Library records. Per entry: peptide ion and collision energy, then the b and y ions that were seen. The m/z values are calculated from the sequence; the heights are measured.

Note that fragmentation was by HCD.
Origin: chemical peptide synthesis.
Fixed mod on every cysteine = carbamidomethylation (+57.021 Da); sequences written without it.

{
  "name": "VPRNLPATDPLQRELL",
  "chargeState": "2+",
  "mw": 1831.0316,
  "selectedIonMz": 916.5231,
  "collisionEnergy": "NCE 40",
  "m_z": [132.102, 197.128, 245.186, 353.230, 425.251, 467.272, 482.764, 530.330, 580.357, 658.388, 729.912, 748.446, 771.472, 794.434, 849.494, 866.989, 868.525, 964.521, 983.552, 1084.600, 1155.637, 1174.658, 1252.690, 1302.716, 1365.774, 1479.817],
  "abundance": [21, 41, 18, 96, 10, 85, 34, 32, 90, 25, 21, 33, 12, 12, 25, 15, 1000, 722, 20, 18, 18, 27, 142, 11, 17, 31],
  "annotation": ["y(1)+", "b(2)+", "y(2)+", "b(3)+", "b(8)++", "b(4)+", "b(9)++", "y(4)+", "b(5)+", "y(5)+", "b(13)++", "b(7)+", "y(6)+", "b(14)++", "b(8)+", "y(15)++", "y(7)+", "b(9)+", "y(8)+", "y(9)+", "y(10)+", "b(11)+", "y(11)+", "b(12)+", "y(12)+", "y(13)+"]
}

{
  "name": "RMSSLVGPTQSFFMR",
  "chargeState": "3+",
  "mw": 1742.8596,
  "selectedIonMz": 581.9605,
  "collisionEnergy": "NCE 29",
  "m_z": [175.119, 306.159, 453.228, 462.213, 507.247, 535.758, 572.793, 575.297, 600.296, 674.365, 687.328, 719.861, 731.387, 815.387, 916.435, 929.487, 1013.487, 1070.509],
  "abundance": [222, 75, 173, 146, 931, 71, 257, 918, 207, 849, 627, 78, 1000, 483, 323, 66, 205, 225],
  "annotation": ["y(1)+", "y(2)+", "y(3)+", "b(4)+", "y(8)++", "y(9)++", "b(11)++", "b(5)+", "y(4)+", "b(6)+", "y(5)+", "b(13)++", "b(7)+", "y(6)+", "y(7)+", "b(9)+", "y(8)+", "y(9)+"]
}

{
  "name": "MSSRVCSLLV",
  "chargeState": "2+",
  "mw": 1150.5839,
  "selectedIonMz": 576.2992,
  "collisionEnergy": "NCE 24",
  "m_z": [118.086, 219.080, 231.170, 344.254, 361.160, 404.676, 431.286, 461.218, 462.213, 517.760, 561.281, 591.317, 721.312, 808.344, 921.428, 933.519, 1020.551, 1034.512],
  "abundance": [79, 15, 299, 10, 13, 52, 9, 324, 16, 259, 28, 3, 65, 116, 1000, 29, 37, 246],
  "annotation": ["y(1)+", "b(2)+", "y(2)+", "y(3)+", "b(6)++", "b(7)++", "y(4)+", "b(8)++", "b(4)+", "b(9)++", "b(5)+", "y(5)+", "b(6)+", "b(7)+", "b(8)+", "y(8)+", "y(9)+", "b(9)+"]
}

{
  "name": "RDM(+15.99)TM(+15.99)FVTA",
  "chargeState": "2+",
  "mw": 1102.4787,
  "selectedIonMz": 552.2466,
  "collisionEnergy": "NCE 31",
  "m_z": [191.103, 260.613, 290.171, 334.131, 407.665, 507.723, 520.218, 667.254, 814.322, 913.391],
  "abundance": [896, 24, 31, 358, 46, 245, 135, 1000, 991, 509],
  "annotation": ["y(2)+", "b(4)++", "y(3)+", "b(5)++", "b(6)++", "b(8)++", "b(4)+", "b(5)+", "b(6)+", "b(7)+"]
}

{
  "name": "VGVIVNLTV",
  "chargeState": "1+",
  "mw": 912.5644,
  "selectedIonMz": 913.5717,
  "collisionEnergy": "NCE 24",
  "m_z": [256.166, 369.250, 446.261, 468.318, 545.329, 582.361, 658.413, 695.445, 796.493],
  "abundance": [68, 312, 132, 302, 241, 342, 65, 1000, 397],
  "annotation": ["b(3)+", "b(4)+", "y(4)+", "b(5)+", "y(5)+", "b(6)+", "y(6)+", "b(7)+", "b(8)+"]
}

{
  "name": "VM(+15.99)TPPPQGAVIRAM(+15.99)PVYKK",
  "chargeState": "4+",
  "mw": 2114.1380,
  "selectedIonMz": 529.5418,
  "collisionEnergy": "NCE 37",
  "m_z": [147.113, 247.111, 275.208, 348.159, 407.578, 438.271, 445.212, 450.264, 504.787, 542.264, 557.652, 561.329, 590.003, 610.863, 634.392, 639.317, 646.381, 674.892, 738.921, 781.428, 787.448, 835.974, 852.465, 884.501],
  "abundance": [460, 373, 386, 392, 20, 282, 760, 39, 18, 1000, 172, 172, 52, 265, 200, 134, 129, 912, 271, 22, 252, 118, 39, 67],
  "annotation": ["y(1)+", "b(2)+", "y(2)+", "b(3)+", "y(10)+++", "y(3)+", "b(4)+", "y(12)+++", "y(8)++", "b(5)+", "y(15)+++", "y(9)++", "y(16)+++", "y(10)++", "y(5)+", "b(6)+", "y(11)++", "y(12)++", "y(13)++", "y(6)+", "y(14)++", "y(15)++", "y(7)+", "y(16)++"]
}

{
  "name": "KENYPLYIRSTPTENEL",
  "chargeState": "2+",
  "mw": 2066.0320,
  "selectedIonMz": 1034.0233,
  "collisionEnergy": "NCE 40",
  "m_z": [132.102, 258.145, 372.188, 535.251, 702.330, 745.388, 908.451, 1046.511, 1159.595, 1322.659, 1435.743, 1532.796],
  "abundance": [231, 838, 730, 500, 541, 134, 124, 352, 498, 333, 227, 1000],
  "annotation": ["y(1)+", "b(2)+", "b(3)+", "b(4)+", "y(6)+", "b(6)+", "b(7)+", "y(9)+", "y(10)+", "y(11)+", "y(12)+", "y(13)+"]
}

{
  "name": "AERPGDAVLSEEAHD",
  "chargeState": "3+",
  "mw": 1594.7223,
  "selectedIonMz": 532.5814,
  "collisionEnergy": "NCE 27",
  "m_z": [134.045, 201.087, 271.104, 313.648, 342.141, 344.133, 349.167, 357.188, 398.701, 400.675, 455.243, 471.183, 498.759, 600.226, 626.289, 687.258, 697.326, 698.329, 796.395, 800.342, 909.479],
  "abundance": [119, 28, 228, 33, 103, 61, 181, 39, 254, 199, 126, 116, 65, 235, 165, 1000, 806, 252, 957, 621, 80],
  "annotation": ["y(1)+", "b(2)+", "y(2)+", "b(6)++", "y(3)+", "y(6)++", "b(7)++", "b(3)+", "b(8)++", "y(7)++", "b(9)++", "y(4)+", "b(10)++", "y(5)+", "b(6)+", "y(6)+", "b(7)+", "y(13)++", "b(8)+", "y(7)+", "b(9)+"]
}

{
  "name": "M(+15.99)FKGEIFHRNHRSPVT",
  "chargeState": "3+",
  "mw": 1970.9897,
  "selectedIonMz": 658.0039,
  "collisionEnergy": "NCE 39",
  "m_z": [110.071, 120.066, 316.187, 552.294, 682.371, 696.379, 746.892, 775.403, 810.422, 839.450, 912.984],
  "abundance": [183, 142, 88, 135, 271, 126, 142, 1000, 131, 510, 88],
  "annotation": ["Imm-H", "y(1)+", "y(3)+", "y(9)++", "y(11)++", "y(6)+", "y(12)++", "y(13)++", "y(7)+", "y(14)++", "y(15)++"]
}

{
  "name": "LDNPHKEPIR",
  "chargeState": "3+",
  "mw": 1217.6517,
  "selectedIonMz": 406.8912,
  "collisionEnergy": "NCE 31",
  "m_z": [175.119, 193.132, 229.118, 321.700, 343.161, 385.256, 390.230, 438.756, 495.778, 514.298, 553.291, 642.393, 779.452, 876.505],
  "abundance": [191, 15, 150, 41, 20, 342, 712, 847, 153, 304, 1000, 409, 159, 86],
  "annotation": ["y(1)+", "y(3)++", "b(2)+", "y(5)++", "b(3)+", "y(3)+", "y(6)++", "y(7)++", "y(8)++", "y(4)+", "y(9)++", "y(5)+", "y(6)+", "y(7)+"]
}

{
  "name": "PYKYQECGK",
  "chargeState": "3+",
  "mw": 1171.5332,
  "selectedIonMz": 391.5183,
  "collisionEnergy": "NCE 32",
  "m_z": [147.113, 195.113, 204.134, 261.123, 364.165, 456.716, 493.208, 552.282, 621.266, 784.329],
  "abundance": [1000, 158, 318, 273, 555, 176, 400, 144, 151, 794],
  "annotation": ["y(1)+", "b(3)++", "y(2)+", "b(2)+", "y(3)+", "y(7)++", "y(4)+", "b(4)+", "y(5)+", "y(6)+"]
}

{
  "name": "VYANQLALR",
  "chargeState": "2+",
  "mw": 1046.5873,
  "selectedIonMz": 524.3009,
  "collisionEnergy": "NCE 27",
  "m_z": [175.119, 263.139, 288.203, 334.176, 359.240, 448.219, 472.324, 474.767, 600.383, 714.426, 785.463, 948.526],
  "abundance": [397, 519, 125, 113, 210, 105, 188, 303, 118, 325, 1000, 187],
  "annotation": ["y(1)+", "b(2)+", "y(2)+", "b(3)+", "y(3)+", "b(4)+", "y(4)+", "y(8)++", "y(5)+", "y(6)+", "y(7)+", "y(8)+"]
}

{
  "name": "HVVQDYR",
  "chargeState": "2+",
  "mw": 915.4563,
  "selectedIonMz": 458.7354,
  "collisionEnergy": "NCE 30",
  "m_z": [175.119, 237.135, 336.203, 338.182, 453.209, 579.289, 581.268, 680.336, 779.405],
  "abundance": [143, 521, 43, 298, 23, 100, 153, 1000, 418],
  "annotation": ["y(1)+", "b(2)+", "b(3)+", "y(2)+", "y(3)+", "b(5)+", "y(4)+", "y(5)+", "y(6)+"]
}